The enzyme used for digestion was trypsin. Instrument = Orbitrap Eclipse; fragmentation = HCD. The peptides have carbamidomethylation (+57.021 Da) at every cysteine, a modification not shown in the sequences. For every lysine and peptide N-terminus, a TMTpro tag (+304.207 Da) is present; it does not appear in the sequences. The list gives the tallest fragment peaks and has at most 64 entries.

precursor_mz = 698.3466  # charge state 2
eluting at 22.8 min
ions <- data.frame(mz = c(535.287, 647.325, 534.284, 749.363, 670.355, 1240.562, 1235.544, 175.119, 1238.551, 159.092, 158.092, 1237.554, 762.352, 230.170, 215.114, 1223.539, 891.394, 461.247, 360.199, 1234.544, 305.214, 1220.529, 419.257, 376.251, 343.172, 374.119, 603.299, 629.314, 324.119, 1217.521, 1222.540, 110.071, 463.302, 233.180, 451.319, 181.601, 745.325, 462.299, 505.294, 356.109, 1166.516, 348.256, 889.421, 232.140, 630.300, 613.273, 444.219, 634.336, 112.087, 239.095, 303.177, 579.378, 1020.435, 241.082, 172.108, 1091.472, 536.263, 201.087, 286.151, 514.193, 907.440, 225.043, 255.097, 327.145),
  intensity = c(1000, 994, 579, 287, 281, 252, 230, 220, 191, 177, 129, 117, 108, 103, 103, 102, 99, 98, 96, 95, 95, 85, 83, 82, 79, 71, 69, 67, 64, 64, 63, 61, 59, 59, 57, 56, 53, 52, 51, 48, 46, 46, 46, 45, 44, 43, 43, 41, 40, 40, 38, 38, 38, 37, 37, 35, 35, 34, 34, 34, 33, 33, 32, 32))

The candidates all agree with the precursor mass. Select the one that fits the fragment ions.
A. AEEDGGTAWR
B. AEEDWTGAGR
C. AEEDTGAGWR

Option B, AEEDWTGAGR.

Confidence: 99%
Identified fragments: 175.119 (y1 +R); 232.140 (y2 +G); 303.177 (y3 +A); 360.199 (y4 +G); 461.247 (y5 +T); 647.325 (y6 +W); 762.352 (y7 +D); 891.394 (y8 +E); 1020.435 (y9 +E); 376.251 (b1 +A); 505.294 (b2 +E); 634.336 (b3 +E); 749.363 (b4 +D); 158.092 (y1-NH3); 215.114 (y2-NH3); 286.151 (y3-NH3); 343.172 (y4-NH3); 444.219 (y5-NH3); 629.314 (y6-H2O); 630.300 (y6-NH3); 745.325 (y7-NH3); 348.256 (a1); 356.109 (internal EED-H2O); 374.119 (internal EED); 112.087 (imm. R-NH3); 159.092 (imm. W); 305.214 (cleaved tag)